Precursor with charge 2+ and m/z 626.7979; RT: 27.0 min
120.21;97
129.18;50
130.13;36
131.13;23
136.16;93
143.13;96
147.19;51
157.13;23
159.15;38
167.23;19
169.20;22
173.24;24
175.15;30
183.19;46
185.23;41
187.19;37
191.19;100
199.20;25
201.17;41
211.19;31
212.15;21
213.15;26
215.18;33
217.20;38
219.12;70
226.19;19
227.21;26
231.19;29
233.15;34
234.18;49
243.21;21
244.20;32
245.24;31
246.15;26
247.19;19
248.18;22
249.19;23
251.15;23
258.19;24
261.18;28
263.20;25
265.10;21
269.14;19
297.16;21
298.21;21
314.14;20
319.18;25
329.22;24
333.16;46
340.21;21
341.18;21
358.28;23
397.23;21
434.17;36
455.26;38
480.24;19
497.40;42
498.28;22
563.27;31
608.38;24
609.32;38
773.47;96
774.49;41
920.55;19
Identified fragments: 147.19 (y1 +K) | 248.18 (y2 +T) | 319.18 (y3 +A) | 434.17 (y4 +D) | 563.27 (y5 +E) | 773.47 (y7 +PI) | 920.55 (y8 +F) | 219.12 (b2 +SM) | 333.16 (b3 +N) | 480.24 (b4 +F) | 129.18 (y1-H2O) | 231.19 (y2-NH3) | 201.17 (b2-H2O) | 191.19 (a2) | 120.21 (immonium F) | 774.49 (y7 M+1)
First choice: SMNFPIEDATK
Certainty: high
Not ruled out: none
Modified residues: none
Molecular formula: C54H85N13O19S
Calculated monoisotopic mass: 1251.5805 Da
Precursor mass error: +0.6 ppm
Stretches of unproven order: S1-M2, P5-I6

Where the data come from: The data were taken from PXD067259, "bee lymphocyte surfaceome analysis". The specimen is from Apis mellifera. The sample: material: hemocytes; extract: cell-surface tryptic shaving peptides. The proteins had been digested by trypsin. Data were collected with HCD fragmentation on Orbitrap Exploris 240. Low-resolution MS/MS; allow 0.5 m/z on fragment masses.